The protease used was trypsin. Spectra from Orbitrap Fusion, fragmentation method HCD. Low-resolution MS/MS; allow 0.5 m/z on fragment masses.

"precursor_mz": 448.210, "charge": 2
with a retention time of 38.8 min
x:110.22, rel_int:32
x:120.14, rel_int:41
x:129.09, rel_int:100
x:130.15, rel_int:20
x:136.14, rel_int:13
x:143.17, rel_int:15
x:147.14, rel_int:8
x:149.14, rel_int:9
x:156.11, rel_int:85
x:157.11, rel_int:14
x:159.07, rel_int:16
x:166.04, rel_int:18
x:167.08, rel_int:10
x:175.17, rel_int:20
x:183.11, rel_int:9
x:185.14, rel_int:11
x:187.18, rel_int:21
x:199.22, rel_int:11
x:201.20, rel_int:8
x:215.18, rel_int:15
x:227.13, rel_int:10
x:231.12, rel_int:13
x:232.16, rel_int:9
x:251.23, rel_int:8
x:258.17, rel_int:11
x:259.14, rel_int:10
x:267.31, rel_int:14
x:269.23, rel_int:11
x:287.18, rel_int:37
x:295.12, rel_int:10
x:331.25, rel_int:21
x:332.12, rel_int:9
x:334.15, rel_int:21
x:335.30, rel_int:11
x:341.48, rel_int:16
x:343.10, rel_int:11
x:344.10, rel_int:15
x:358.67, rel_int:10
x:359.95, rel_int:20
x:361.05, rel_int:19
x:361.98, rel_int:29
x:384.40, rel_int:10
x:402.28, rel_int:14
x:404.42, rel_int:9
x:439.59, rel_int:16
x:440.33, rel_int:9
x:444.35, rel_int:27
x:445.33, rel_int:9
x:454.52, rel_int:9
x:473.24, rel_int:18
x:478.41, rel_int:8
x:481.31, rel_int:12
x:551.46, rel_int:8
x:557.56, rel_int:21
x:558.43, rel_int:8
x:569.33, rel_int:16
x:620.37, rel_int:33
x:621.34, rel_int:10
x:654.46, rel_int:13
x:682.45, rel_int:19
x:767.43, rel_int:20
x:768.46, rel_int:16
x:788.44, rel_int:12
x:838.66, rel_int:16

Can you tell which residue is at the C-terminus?
H, that is, histidine.

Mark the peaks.
ion	m/z
y1	156.11
y2	287.18
y3	402.28
y4	473.24
y5	620.37
y6	767.43
y6^2	384.40
b2-H2O	258.17
imm(H)	110.22
imm(F)	120.14
y5 iso1	621.34

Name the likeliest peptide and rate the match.
* KFFADMH (almost certain, 99%)

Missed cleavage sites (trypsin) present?
1 altogether: after K1.